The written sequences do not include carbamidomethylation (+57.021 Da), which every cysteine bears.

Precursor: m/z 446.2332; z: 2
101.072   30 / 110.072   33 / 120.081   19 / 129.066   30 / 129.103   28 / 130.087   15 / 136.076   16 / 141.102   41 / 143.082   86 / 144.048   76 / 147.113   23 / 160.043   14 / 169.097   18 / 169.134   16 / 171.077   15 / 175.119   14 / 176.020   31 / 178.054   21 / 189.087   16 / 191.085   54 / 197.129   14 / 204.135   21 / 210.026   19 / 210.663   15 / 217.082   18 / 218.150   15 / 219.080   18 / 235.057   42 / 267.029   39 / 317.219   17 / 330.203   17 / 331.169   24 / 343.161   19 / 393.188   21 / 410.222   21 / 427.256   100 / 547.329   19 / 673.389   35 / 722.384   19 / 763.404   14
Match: GASEMVLGK
Confidence: near certain
Mods: none
Formula: C37H66N10O13S
Theoretical neutral mass: 890.4532 Da
Precursor mass error: -1.5 ppm
Matched intensity: 18%
Backbone bonds with an ion: 5 of 8
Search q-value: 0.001
Residues whose order the peaks leave open: G1-A2, S3-E4, M5-V6
Annotated peaks: 101.072 a2 | 129.066 b2 | 129.103 y1-H2O | 130.087 y1-NH3 | 147.113 y1 | 204.135 y2 | 317.219 y3 | 547.329 y5 | 763.404 y7

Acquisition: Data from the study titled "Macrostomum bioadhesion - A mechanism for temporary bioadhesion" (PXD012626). The specimen is from Macrostomum lignano. Experimental condition: strain: DV1; material: tail tissue; extract: deglycosylated. Protease used: trypsin. The instrument in this experiment was Q Exactive; ions were fragmented by HCD.